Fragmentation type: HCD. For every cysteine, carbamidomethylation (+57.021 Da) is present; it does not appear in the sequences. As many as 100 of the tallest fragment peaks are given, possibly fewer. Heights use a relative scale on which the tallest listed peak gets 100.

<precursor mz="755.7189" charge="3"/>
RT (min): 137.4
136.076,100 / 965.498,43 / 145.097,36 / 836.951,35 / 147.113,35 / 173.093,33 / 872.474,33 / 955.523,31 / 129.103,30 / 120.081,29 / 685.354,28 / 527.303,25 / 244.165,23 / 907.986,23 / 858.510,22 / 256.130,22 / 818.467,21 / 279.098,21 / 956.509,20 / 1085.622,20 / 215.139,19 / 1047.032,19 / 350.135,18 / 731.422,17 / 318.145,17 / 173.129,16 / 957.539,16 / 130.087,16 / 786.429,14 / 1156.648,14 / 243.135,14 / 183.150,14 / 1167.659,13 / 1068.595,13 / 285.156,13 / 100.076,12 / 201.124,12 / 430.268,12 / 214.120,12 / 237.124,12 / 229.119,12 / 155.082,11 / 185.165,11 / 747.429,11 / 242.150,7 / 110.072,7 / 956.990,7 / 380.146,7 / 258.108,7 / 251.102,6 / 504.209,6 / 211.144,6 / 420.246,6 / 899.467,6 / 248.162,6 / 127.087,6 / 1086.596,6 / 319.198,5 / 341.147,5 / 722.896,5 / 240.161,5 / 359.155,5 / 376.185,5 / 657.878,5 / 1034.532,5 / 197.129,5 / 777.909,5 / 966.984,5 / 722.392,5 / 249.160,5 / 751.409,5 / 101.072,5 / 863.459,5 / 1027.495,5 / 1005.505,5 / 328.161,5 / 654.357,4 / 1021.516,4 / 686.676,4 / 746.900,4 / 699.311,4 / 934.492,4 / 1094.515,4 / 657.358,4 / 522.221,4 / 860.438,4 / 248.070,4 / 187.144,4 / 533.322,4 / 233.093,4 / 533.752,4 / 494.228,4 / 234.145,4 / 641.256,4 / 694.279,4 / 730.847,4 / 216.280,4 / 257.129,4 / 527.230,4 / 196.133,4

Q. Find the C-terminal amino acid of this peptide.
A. It is lysine (K).

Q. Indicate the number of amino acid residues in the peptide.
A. Peptide length = 21 residues.

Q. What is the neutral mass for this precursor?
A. In daltons, 2264.135, from (m/z − 1.00728) × 3.

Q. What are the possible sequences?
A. ATYDAATQEFVIHSPTLTATK
Assignment confidence: 99%

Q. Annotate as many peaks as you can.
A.
mz,ion
101.072,Q immonium
110.072,H immonium
120.081,F immonium
129.103,y1-H2O
130.087,y1-NH3
136.076,Y immonium
145.097,a2
147.113,y1
155.082,b2-H2O
173.093,b2
187.144,int. TL-CO
197.129,int. TL-H2O
215.139,int. TL
248.162,y2
251.102,int. YD-CO
258.108,int. QE
279.098,int. YD
318.145,b3-H2O
319.198,y3
341.147,int. TQE-H2O
350.135,int. YDA
359.155,int. TQE
376.185,int. EFV
380.146,int. TYD
420.246,y4
494.228,a5
504.209,b5-H2O
522.221,b5
533.322,y5
657.878,y12^2+
722.392,y13^2+
722.896,y13^2+ M+1
731.422,y7
777.909,y14-NH3^2+
786.429,y14^2+
818.467,y8
836.951,y15^2+
863.459,y16-H2O^2+
872.474,y16^2+
899.467,y17-NH3^2+
907.986,y17^2+
955.523,y9
956.509,y18-H2O^2+
956.990,y18-NH3^2+
965.498,y18^2+
1047.032,y19^2+
1068.595,y10
1167.659,y11

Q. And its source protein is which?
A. Peroxisomal acyl-coenzyme A oxidase 2 (ACOX2, Q99424), residues 169 to 189.

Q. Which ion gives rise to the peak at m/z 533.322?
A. Ion y5 is the peak at m/z 533.322: the last 5 residues (LTATK), charge 1+.

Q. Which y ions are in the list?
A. y1, y2, y3, y4, y5, y7, y8, y9, y10, y11, y12, y13, y14, y15, y16, y17, y18 and y19.